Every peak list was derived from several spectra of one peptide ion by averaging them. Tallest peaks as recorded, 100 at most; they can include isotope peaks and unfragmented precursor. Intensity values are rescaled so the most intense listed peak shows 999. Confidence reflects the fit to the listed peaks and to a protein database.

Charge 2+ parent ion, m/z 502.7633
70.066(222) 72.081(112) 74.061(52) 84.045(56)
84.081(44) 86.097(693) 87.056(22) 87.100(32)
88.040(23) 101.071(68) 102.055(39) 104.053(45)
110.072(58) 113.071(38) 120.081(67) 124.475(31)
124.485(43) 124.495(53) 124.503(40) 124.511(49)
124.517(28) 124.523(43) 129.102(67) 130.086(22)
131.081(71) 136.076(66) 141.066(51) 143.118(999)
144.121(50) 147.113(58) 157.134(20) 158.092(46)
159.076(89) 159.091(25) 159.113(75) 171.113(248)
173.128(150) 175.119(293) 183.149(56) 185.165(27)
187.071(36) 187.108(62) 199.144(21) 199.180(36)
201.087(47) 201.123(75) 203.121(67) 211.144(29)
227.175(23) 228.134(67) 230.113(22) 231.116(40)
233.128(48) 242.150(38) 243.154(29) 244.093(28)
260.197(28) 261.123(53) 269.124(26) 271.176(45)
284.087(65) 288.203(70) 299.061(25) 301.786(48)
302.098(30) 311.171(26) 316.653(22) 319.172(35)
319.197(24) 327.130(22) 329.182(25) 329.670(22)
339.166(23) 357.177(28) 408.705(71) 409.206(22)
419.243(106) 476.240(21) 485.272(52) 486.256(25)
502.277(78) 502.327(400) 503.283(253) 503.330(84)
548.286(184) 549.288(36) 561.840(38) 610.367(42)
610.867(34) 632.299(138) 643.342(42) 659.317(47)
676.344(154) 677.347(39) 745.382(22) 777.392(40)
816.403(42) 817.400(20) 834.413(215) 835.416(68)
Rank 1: GLGTQEMLR
Posterior probability: 0.99
Mods: none; Calculated monoisotopic mass: 1003.5121 Da; Intensity explained: 53%; Bond coverage: 7 of 8; From protein: LPS-assembly protein LptD (lptD, P31554); Location: 766-774
Explained peaks: 74.06 (imm. T), 84.05 (imm. E-H2O), 86.10 (imm. L/I), 87.10 (imm. L/I M+1), 101.07 (imm. Q), 102.06 (imm. E), 104.05 (imm. M), 131.08 (int GT-CO), 141.07 (int GT-H2O), 143.12 (a(2)), 144.12 (a(2) M+1), 158.09 (y(1)-NH3), 159.08 (int GT), 171.11 (b(2)), 175.12 (y(1)), 228.13 (b(3)), 230.11 (int TQ), 271.18 (y(2)-NH3), 288.20 (y(2)), 311.17 (b(4)-H2O), 329.18 (b(4)), 329.67 (y(5)-H2O 2+), 408.71 (y(7)-H2O 2+), 409.21 (y(7)-H2O 2+ M+1), 419.24 (y(3)), 548.29 (y(4)), 549.29 (y(4) M+1), 659.32 (y(5)-NH3), 676.34 (y(5)), 677.35 (y(5) M+1), 777.39 (y(6)), 816.40 (y(7)-H2O), 817.40 (y(7)-H2O M+1), 834.41 (y(7)), 835.42 (y(7) M+1)

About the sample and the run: The sample is from Escherichia coli. Fragmentation used: HCD.